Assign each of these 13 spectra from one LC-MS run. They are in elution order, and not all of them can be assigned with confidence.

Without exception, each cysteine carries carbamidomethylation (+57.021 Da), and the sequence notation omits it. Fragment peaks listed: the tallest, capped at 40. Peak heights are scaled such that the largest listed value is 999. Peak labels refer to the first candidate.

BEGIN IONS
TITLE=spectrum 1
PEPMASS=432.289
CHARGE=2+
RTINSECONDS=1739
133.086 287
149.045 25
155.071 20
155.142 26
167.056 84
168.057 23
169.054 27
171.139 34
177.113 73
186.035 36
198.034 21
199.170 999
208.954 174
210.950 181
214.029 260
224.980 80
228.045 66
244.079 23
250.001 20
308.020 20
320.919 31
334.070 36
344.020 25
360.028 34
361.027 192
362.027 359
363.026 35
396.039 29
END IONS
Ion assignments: nothing assigned
Candidate: no peptide assigned

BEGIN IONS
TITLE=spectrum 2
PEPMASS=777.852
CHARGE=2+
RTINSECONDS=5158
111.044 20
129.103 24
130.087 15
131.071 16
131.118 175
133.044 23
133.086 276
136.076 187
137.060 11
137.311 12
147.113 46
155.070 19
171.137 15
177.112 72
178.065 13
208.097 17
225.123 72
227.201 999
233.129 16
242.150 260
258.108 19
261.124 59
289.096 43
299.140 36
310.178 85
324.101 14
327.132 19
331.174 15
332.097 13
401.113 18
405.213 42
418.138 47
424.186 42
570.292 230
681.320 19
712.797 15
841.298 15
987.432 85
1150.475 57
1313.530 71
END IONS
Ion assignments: y1 +K at 147.113, y2 +Y at 310.178, y4 +PY at 570.292, y7 +CQE at 987.432, y8 +Y at 1150.475, y9 +Y at 1313.530, b2 +IQ at 242.150, b3 +Y at 405.213, y1-H2O at 129.103, y1-NH3 at 130.087, y5-H2O at 681.320, y10-NH3^2 at 712.797, b2-NH3 at 225.123, int. CQE at 418.138, int. PYY at 424.186, imm. C(cam) at 133.044, imm. Y at 136.076
Candidate: IQYYCQEPYYK (confidence 0.99)
Theoretical neutral mass: 1553.6861 Da

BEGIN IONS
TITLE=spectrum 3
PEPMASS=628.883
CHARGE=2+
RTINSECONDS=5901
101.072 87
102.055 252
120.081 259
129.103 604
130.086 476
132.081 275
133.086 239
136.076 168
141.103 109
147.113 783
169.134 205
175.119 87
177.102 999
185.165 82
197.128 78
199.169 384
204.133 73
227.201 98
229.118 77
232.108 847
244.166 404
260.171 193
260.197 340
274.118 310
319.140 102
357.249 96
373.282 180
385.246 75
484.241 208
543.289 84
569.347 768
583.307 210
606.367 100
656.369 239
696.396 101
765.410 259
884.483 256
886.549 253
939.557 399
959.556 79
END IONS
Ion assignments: y1 +K at 147.113, y2 +L at 260.197, y3 +L at 373.282, b8 at 884.483, y1-H2O at 129.103, y1-NH3 at 130.086
Candidate: VDRTVDVVLLK (confidence 0.80)

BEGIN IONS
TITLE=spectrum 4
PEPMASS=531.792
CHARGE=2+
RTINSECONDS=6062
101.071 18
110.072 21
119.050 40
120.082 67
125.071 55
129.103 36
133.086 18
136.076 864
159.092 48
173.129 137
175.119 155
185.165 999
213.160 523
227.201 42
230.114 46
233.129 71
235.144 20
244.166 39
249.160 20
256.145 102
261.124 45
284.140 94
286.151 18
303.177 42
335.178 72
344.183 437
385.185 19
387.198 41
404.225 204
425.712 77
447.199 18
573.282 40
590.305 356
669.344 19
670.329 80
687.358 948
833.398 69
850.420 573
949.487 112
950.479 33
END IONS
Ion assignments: y1 +R at 175.119, y5 at 687.358, y5^2 at 344.183, y6 +Y at 850.420, y6^2 at 425.712, y7 +V at 949.487, b2 +LV at 213.160, y5-H2O at 669.344, y5-NH3 at 670.329, y5-H2O^2 at 335.178, y6-NH3 at 833.398, a2 at 185.165, imm. H at 110.072, imm. F at 120.082, imm. Y at 136.076
Candidate: LVYHDLFR (confidence 0.60)

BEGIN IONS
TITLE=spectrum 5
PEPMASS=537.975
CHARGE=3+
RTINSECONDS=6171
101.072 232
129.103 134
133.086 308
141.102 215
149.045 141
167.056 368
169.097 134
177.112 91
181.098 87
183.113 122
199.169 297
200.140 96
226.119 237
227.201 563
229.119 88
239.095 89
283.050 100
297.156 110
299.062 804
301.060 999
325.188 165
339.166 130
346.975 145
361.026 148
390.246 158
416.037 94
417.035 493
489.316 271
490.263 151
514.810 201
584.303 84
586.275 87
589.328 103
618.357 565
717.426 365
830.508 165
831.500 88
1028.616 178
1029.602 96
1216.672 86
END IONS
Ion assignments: y3 +SRK at 390.246, y4 +V at 489.316, y5 +E at 618.357, y6 +V at 717.426, y7 +L at 830.508, y9 +PT at 1028.616, y9^2 at 514.810, b2 +AP at 169.097, b3 +Q at 297.156, b6 +VST at 584.303, y1-H2O at 129.103, a2 at 141.102, int. PQV at 325.188, imm. Q at 101.072
Candidate: APQVSTPTLVEVSRK (confidence 0.99)
Theoretical neutral mass: 1610.8992 Da
From protein: Albumin (ALB, P49822)

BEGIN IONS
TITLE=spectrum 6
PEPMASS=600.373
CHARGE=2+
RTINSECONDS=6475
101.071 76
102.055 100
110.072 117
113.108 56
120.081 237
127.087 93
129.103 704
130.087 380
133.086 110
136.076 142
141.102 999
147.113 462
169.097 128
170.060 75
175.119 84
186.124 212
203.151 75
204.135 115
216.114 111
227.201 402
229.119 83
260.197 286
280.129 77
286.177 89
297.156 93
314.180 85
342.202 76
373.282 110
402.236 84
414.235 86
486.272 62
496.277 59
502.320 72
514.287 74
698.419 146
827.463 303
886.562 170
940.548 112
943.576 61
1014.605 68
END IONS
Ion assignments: y1 +K at 147.113, y2 +L at 260.197, y3 +L at 373.282, y4 +E at 502.320, y8 at 943.576, b6 at 698.419, b7 +E at 827.463, b7^2 at 414.235, b8 +L at 940.548, y1-H2O at 129.103, y1-NH3 at 130.087, a1 at 101.071, imm. E at 102.055
Candidate: QKSIQIELLK (confidence 0.85)
Theoretical neutral mass: 1198.7285 Da
From protein: Leucine-rich repeat and coiled-coil domain-containing protein 1 (LRRCC1, A0A8C0MYX2)

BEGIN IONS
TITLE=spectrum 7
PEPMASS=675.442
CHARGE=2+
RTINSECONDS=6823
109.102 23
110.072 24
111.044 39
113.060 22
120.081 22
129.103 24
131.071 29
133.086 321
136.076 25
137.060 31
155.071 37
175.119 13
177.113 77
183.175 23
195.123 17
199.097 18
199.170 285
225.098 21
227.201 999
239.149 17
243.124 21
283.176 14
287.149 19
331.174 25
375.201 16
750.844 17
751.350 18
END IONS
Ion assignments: nothing assigned
Candidate: unknown

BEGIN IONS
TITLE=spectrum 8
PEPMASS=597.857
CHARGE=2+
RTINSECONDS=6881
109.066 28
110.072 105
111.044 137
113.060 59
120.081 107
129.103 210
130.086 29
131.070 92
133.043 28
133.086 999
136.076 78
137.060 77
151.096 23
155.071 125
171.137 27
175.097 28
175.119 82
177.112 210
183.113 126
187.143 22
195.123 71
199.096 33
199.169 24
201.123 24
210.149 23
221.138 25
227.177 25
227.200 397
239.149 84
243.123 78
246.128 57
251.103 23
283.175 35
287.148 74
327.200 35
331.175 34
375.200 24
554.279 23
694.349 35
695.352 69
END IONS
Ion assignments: nothing assigned
Candidate: no reliable match

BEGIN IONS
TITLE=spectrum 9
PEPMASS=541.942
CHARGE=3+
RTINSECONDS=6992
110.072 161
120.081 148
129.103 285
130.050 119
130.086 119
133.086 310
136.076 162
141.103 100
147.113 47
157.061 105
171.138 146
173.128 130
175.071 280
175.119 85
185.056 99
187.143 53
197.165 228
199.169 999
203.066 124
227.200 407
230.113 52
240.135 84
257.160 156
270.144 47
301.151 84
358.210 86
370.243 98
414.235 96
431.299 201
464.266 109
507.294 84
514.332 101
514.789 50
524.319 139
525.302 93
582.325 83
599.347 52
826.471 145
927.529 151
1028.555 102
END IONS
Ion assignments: nothing assigned
Candidate: unidentified

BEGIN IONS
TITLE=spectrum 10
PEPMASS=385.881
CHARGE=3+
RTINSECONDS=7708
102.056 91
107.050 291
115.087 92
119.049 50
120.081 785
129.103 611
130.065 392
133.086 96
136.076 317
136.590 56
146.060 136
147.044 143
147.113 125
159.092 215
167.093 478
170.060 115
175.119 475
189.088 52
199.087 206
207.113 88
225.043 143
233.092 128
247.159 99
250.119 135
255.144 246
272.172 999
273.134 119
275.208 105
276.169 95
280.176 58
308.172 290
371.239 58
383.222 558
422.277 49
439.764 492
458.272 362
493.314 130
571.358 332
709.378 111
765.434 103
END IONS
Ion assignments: y1 +R at 175.119, y2 +P at 272.172, y2^2 at 136.590, y3 +V at 371.239, y4 +S at 458.272, y2-NH3 at 255.144, imm. E at 102.056
Candidate: GGAGLGERSVPR (confidence 0.35)

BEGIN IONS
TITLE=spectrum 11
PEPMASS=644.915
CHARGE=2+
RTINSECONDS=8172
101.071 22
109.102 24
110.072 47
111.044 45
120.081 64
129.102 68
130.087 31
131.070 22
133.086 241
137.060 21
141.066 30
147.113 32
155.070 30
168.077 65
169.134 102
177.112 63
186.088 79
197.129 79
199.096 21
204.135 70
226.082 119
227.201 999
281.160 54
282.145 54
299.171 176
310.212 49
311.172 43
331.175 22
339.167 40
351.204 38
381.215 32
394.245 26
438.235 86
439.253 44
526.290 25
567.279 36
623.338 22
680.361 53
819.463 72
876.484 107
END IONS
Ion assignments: nothing assigned
Candidate: unknown

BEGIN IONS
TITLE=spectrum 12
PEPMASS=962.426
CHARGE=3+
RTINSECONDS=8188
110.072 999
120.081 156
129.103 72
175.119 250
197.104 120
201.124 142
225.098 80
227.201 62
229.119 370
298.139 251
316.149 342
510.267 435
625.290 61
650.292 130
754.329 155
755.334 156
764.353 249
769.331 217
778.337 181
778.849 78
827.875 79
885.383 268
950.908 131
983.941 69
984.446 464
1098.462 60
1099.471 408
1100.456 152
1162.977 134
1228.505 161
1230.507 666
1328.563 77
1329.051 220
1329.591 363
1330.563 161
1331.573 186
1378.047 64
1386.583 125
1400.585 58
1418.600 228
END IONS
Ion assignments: nothing assigned
Candidate: not identified

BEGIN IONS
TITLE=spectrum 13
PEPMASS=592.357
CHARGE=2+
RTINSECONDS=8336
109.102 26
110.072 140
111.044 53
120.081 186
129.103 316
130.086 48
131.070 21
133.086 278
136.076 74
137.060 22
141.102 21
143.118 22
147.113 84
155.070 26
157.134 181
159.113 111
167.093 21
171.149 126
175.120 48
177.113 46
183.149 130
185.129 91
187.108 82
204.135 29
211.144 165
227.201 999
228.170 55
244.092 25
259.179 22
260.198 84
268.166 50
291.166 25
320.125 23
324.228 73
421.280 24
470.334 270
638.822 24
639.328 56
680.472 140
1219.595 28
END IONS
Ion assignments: y1 +K at 147.113, y2 +L at 260.198, y4 +PL at 470.334, y6 +PL at 680.472, b2 +LA at 185.129, y1-H2O at 129.103, y1-NH3 at 130.086, a2 at 157.134, int. ADG at 244.092, int. DGF at 320.125, int. LPL at 324.228, int. PLPL at 421.280, imm. F at 120.081
Candidate: LADGFPLPLLK (confidence 0.80)

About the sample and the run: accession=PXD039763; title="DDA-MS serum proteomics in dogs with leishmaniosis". The sample derives from Canis lupus familiaris. Sample conditions: material: serum; extract: SCX elution 100 mM NH4HCO3. Protein cleavage by trypsin. The mass spectrometer used for acquisition was Q Exactive.